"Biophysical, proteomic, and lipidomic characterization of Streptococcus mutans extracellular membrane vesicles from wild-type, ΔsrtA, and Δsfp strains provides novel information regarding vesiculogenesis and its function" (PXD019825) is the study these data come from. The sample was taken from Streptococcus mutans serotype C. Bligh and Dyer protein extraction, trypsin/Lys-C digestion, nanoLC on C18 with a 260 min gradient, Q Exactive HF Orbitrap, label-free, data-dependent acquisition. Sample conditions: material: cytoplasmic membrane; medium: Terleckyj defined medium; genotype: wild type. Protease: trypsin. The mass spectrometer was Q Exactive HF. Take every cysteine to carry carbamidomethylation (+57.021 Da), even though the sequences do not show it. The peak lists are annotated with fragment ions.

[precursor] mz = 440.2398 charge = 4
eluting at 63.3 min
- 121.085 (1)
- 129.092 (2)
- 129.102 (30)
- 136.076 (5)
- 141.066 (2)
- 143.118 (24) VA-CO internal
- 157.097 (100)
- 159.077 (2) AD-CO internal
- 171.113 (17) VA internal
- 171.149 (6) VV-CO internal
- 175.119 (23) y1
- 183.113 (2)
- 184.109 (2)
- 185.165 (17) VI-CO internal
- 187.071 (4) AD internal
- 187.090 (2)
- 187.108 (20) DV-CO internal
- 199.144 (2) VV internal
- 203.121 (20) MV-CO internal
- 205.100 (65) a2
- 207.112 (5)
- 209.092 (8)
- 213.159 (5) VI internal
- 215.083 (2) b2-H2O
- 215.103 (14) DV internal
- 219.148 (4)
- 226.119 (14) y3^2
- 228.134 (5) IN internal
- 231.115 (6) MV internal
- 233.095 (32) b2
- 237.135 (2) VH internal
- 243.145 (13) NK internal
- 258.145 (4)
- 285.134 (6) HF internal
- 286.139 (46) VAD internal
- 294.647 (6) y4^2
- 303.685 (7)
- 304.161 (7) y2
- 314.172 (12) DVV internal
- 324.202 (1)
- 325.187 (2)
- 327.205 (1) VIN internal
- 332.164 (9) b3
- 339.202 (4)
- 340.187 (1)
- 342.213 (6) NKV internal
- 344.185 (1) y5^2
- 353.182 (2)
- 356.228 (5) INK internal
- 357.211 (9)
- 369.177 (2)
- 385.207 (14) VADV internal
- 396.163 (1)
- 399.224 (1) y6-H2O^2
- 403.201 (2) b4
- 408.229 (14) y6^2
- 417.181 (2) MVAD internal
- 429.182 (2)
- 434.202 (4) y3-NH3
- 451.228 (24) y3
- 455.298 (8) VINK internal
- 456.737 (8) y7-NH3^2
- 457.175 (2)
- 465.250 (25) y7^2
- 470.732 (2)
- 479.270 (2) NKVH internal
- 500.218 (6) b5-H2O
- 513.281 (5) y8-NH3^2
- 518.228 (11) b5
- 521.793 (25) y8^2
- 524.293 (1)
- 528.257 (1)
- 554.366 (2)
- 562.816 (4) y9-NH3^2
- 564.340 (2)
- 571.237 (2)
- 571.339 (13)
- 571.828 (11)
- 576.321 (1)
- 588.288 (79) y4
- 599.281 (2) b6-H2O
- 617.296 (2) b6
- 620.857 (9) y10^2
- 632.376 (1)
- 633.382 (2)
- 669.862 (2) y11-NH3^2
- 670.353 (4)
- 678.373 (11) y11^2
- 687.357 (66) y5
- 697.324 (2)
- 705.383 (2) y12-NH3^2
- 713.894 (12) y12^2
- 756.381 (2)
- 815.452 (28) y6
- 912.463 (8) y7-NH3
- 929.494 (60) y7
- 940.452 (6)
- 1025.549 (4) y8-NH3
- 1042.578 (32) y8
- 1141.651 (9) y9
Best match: TMVADVVINKVHFER (prob. 99%)
Modifications: none | Formula: C78H128N22O22S | Explained intensity: 77% | Bonds covered: 13 of 14 | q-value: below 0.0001 | Source protein: NAD kinase (nadK, Q8DU98) | Organism: Streptococcus mutans